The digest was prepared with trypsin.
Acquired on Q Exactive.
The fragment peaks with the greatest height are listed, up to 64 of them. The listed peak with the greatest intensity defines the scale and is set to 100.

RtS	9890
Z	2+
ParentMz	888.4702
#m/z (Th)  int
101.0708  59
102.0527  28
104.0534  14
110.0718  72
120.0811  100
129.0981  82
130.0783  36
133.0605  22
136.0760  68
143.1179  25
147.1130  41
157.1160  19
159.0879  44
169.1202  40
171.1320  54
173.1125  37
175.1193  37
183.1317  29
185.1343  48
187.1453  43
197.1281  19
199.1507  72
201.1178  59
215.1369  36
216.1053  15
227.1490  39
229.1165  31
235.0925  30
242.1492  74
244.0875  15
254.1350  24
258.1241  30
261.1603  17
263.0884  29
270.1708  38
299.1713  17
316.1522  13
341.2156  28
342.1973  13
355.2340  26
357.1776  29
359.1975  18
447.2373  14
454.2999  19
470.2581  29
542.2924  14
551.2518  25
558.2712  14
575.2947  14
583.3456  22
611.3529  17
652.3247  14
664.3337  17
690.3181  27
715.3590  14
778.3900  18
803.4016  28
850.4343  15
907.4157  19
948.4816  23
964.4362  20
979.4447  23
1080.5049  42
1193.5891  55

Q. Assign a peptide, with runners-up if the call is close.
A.
1. LDLQLLNYLDQNWK (99%)

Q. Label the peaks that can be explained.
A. [(147.1130, "y1"), (447.2373, "y3"), (575.2947, "y4"), (690.3181, "y5"), (803.4016, "y6"), (1080.5049, "y8"), (1193.5891, "y9"), (229.1165, "b2"), (342.1973, "b3"), (470.2581, "b4"), (583.3456, "b5"), (558.2712, "y4-17"), (101.0708, "imm. Q"), (136.0760, "imm. Y")]

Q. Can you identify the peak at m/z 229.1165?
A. It is b2 at m/z 229.1165: the first 2 residues (LD), charge 1+.

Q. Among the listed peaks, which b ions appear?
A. b2, b3, b4 and b5.

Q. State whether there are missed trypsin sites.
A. There are none.

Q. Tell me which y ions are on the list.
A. y1, y3, y4, y5, y6, y8 and y9.